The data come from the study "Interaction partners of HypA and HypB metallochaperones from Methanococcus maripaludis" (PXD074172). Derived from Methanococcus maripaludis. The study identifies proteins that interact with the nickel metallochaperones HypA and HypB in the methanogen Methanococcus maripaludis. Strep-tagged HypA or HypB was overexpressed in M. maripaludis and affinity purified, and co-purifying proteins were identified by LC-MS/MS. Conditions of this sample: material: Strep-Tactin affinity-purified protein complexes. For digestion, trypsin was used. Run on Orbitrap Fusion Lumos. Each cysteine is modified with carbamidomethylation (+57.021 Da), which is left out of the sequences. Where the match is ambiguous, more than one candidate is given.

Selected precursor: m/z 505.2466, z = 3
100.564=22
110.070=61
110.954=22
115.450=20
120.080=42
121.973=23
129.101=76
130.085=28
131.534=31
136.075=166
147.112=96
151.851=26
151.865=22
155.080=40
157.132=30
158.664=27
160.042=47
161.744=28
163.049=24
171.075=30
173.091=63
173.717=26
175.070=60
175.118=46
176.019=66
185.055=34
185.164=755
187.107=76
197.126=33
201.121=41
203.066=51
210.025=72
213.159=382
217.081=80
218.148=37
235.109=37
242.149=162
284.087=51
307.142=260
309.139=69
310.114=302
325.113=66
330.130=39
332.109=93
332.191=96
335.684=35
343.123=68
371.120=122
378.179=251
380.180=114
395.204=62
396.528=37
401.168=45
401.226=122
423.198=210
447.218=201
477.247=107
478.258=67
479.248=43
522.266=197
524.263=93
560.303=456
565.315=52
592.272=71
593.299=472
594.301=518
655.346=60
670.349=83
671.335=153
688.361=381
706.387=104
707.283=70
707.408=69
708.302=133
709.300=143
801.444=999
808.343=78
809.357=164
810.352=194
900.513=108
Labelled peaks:
| m/z | ion |
|---|---|
| 110.070 | imm(H) |
| 129.101 | y1-H2O |
| 130.085 | y1-NH3 |
| 147.112 | y1 |
| 307.142 | y2 |
| 310.114 | b3 |
| 330.130 | int DDV |
| 332.109 | int TDD |
| 378.179 | y3 |
| 395.204 | a4 |
| 401.168 | int DDVA |
| 423.198 | b4 |
| 477.247 | y4 |
| 522.266 | b5 |
| 592.272 | y5 |
| 593.299 | b6 |
| 594.301 | y11-NH3++ |
| 671.335 | y12++ |
| 706.387 | b7 |
| 808.343 | y7 |
First choice: DGHLVAITDDVACK, almost certain
Chemical formula: C63H104N18O23S
Theoretical neutral mass: 1512.7242 Da
Precursor error: -4.1 ppm
Intensity explained: 32%
Bond coverage: 11 of 13
Protein match: H(2)/formate:CoB-CoM heterodisulfide,ferredoxin reductase subunit A (hdrA, Q6LWL2)
Residues: 605-618
Organism: Methanococcus maripaludis
Measured neutral mass: 1512.718 Da
Order not fixed by the main ion series: D1-G2, T8-D9